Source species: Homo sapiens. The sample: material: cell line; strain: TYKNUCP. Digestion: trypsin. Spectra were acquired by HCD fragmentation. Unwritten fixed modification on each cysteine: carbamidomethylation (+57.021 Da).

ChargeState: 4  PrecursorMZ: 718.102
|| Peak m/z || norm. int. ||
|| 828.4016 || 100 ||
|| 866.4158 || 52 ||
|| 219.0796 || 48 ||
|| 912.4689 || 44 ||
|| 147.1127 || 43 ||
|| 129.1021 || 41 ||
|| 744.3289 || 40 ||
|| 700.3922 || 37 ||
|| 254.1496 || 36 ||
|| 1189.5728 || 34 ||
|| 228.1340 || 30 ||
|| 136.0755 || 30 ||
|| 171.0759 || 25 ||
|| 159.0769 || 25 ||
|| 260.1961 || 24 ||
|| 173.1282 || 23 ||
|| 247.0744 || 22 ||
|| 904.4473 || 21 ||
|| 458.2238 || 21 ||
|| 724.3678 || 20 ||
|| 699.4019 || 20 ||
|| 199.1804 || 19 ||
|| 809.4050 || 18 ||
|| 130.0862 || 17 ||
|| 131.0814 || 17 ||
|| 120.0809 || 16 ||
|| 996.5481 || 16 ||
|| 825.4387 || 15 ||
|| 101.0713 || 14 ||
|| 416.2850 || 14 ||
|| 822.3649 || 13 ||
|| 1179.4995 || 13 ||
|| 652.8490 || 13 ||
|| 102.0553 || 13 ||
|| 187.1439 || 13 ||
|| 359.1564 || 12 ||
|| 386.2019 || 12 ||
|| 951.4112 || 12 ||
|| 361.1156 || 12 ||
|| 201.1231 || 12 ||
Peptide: ASINPVTGRVEEKPPNPMEGMTEEQK isolated at M+1
ID confidence: probable
Could also be: none close
Mods: none
Molecular formula: C120H198N34O43S2
Matched intensity: 45%
Organism: Homo sapiens
Precursor neutral mass: 2868.379 Da (M+1 peak)
Residues whose order the peaks leave open: A1-S2, P5-K13, P14-N16, P17-M18, G20-Q25
Explained peaks: y1 147.11 | y7 822.36 | y8 951.41 | y10 1179.50 | y13++ 744.33 | y22+++ 828.40 | y23+++ 866.42 | b2 159.08 | b4 386.20 | y1-H2O 129.10 | y1-NH3 130.09 | b3-H2O 254.15 | a2 131.08 | immonium Q 101.07 | immonium E 102.06